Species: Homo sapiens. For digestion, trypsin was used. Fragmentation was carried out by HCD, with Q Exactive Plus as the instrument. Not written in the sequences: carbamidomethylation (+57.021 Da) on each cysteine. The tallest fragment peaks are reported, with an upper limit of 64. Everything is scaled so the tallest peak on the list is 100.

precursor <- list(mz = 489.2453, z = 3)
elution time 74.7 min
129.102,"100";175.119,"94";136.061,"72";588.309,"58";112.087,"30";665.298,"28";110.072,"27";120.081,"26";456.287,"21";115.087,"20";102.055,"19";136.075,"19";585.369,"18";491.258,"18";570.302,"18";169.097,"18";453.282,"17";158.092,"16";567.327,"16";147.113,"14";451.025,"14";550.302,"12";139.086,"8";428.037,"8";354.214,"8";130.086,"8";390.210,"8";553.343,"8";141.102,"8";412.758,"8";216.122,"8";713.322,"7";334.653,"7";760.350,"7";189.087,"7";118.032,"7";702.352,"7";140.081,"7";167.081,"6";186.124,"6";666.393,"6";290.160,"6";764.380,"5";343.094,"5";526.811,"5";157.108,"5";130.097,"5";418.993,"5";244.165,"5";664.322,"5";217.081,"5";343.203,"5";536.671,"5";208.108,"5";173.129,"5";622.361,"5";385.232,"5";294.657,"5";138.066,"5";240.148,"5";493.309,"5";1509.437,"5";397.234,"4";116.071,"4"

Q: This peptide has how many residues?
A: It contains 13 residues.

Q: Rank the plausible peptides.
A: KGS[+79.9663]VVNVNPTNTR, almost certain, 99%

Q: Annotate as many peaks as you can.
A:
- imm. R-NH3, 112.09
- y1-H2O, 157.11
- y1-NH3, 158.09
- b2-NH3, 169.10
- y1, 175.12
- b2, 186.12
- y5++, 294.66
- b4-H3PO4, 354.21
- y3, 390.21
- b5-H3PO4, 453.28
- y4, 491.26
- b6-H3PO4, 567.33
- y5-H2O, 570.30
- y5, 588.31
- b6, 665.30
- b7-H3PO4, 666.39
- y6, 702.35

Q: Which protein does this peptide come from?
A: Misshapen-like kinase 1 (MINK1, Q8N4C8), residues 991 to 1003; the same sequence is also encoded elsewhere (other genes: 1).